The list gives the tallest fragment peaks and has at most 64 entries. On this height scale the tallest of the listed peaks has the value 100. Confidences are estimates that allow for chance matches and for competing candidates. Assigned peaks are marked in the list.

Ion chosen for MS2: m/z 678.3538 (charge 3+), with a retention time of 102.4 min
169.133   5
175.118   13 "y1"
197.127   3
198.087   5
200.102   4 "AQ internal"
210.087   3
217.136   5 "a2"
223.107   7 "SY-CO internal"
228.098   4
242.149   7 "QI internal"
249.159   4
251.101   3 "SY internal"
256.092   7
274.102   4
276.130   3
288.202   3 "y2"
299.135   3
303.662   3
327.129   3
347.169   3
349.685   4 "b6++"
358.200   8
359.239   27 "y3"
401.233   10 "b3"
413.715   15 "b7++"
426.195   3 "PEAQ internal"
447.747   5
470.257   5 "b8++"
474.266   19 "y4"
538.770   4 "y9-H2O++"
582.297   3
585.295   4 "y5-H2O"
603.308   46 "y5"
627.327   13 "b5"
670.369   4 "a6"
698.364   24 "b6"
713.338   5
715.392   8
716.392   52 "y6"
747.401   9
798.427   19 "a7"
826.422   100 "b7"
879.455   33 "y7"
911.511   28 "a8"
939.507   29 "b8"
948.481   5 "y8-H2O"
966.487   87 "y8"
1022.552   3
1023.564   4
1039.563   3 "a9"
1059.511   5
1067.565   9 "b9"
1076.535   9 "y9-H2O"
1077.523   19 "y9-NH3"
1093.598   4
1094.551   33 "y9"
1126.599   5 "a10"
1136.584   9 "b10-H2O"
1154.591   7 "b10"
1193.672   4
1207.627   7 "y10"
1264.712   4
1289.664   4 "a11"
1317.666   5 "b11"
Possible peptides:
1. LMRPEAQIQSYIEDALR: 0.99
Formula: C88H145N25O28S
Theoretical neutral mass: 2032.0412 Da
Backbone bonds with an ion: 13 of 16
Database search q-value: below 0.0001
Protein: SPFH domain-containing protein (IGS65_006640, A0AAX1K0Y4)
Protein positions: 105-121
Taxon: Streptococcus mutans
Stretches of unproven order: L1-R3, P4-E5

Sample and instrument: Organism: Streptococcus mutans serotype C. Experimental condition: material: cytoplasmic membrane; medium: Terleckyj defined medium; genotype: wild type. Peptides were produced with trypsin as the protease. Spectrometer: Q Exactive HF.